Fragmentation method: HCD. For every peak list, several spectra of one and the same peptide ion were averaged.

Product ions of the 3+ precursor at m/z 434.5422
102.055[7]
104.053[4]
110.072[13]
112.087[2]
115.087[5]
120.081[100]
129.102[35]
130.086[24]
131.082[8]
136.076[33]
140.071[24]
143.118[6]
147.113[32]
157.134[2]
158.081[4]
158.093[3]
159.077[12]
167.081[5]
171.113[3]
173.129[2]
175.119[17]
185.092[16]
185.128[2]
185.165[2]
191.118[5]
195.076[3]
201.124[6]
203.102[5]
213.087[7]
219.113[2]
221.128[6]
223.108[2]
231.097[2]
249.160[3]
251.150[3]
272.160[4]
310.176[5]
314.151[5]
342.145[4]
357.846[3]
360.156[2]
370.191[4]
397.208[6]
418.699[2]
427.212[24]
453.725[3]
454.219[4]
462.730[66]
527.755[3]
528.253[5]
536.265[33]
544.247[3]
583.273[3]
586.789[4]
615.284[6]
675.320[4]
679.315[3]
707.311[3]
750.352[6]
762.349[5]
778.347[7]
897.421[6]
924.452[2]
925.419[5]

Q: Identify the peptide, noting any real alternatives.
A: ETFANRGESYK (99%)

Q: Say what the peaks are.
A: [(147.11, "y1"), (310.18, "y2"), (397.21, "y3"), (583.27, "y5"), (370.19, "y6++"), (427.21, "y7++"), (924.45, "y8"), (462.73, "y8++"), (536.27, "y9++"), (357.85, "y9+++"), (586.79, "y10++"), (231.10, "b2"), (129.10, "y1-H2O"), (130.09, "y1-NH3"), (418.70, "y7-NH3++"), (453.73, "y8-H2O++"), (454.22, "y8-NH3++"), (527.76, "y9-NH3++"), (213.09, "b2-H2O"), (360.16, "b3-H2O"), (102.06, "a1"), (203.10, "a2"), (191.12, "internal-FA-CO"), (219.11, "internal-FA"), (112.09, "Imm-R-NH3"), (120.08, "Imm-F"), (136.08, "Imm-Y")]